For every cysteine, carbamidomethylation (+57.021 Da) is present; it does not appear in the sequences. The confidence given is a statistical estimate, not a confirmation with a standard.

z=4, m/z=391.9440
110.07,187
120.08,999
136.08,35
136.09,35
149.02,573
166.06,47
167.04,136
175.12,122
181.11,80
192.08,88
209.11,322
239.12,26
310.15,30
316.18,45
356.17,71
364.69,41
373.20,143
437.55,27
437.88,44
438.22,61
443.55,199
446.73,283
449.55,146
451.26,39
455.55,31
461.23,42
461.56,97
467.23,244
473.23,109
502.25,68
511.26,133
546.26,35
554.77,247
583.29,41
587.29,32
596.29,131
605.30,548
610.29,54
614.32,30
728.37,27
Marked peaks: 120.08 immonium F; 605.30 y9 2+; 209.11 int. AH; 446.73 y6 2+; 554.77 y8 2+; 110.07 immonium H; 449.55 y10 3+; 373.20 y5 2+; 511.26 y7 2+; 596.29 y9-H2O 2+; 175.12 y1; 473.23 y11 3+; 181.11 int. AH-CO; 356.17 b3; 502.25 y7-H2O 2+; 438.22 y6-NH3 2+; 316.18 y4 2+; 364.69 y5-NH3 2+; 451.26 y3-NH3; 546.26 y8-NH3 2+; 136.08 immonium Y; 614.32 y4-NH3; 310.15 int. AHT; 728.37 y5-NH3; 239.12 int. HT
Candidate sequences:
1. FAHTSEFNYHRR - very strong, 99%
Explained intensity: 70% | Cleavages seen: 9 of 11 | Source protein: Zinc finger and BTB domain-containing protein 39 (ZBTB39, O15060) | Protein positions: 614-625 | Neutral mass: 1563.747 Da

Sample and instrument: Species of origin: Homo sapiens. enzyme=trypsin. These are HCD spectra.